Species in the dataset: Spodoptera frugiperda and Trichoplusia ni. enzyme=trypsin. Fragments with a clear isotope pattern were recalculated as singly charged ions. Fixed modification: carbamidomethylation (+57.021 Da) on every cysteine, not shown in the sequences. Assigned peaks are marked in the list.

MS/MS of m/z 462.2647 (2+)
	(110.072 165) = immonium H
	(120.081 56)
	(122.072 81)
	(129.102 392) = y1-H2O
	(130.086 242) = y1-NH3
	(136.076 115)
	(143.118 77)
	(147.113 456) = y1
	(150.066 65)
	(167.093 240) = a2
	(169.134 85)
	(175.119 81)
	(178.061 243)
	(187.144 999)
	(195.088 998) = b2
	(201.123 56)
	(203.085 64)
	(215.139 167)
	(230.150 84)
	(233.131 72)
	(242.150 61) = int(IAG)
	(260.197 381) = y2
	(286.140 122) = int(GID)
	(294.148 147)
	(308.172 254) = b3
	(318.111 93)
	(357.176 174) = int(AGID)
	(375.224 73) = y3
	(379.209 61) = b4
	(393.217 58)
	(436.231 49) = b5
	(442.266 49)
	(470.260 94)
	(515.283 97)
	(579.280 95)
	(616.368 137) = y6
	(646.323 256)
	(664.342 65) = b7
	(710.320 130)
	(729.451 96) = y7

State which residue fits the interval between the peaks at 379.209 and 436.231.
gap=57.022; residue=glycine (G); residue mass=57.021

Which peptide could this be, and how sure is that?
GHIAGIDIK [0.90]